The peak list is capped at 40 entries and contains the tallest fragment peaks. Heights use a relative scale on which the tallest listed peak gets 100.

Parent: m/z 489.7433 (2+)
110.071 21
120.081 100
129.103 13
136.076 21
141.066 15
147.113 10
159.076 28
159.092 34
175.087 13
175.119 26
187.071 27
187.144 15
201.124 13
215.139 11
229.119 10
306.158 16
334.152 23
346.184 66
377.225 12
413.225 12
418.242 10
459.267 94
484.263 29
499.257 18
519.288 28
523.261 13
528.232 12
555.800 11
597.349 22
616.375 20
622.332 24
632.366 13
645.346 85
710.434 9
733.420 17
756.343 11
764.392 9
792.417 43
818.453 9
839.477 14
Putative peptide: GEFWLGNR [0.99]
Molecular formula: C45H63N13O12 | Calculated mass: 977.4719 Da | Error: +0.1 ppm | Explained intensity: 51% | Backbone bonds with an ion: 5 of 7 | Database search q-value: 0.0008 | Residues whose order the peaks leave open: G1-E2, G6-N7
Annotation: F immonium = 120.081; y4+ = 459.267; y5+ = 645.346; y3+ = 346.184; y6+ = 792.417; W immonium = 159.092; a2+ = 159.076; b2+ = 187.071; y1+ = 175.119

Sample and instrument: Sample origin: Scophthalmus maximus. The sample was digested using trypsin. Mass spectrometer: Q Exactive HF. Fragmentation method: HCD.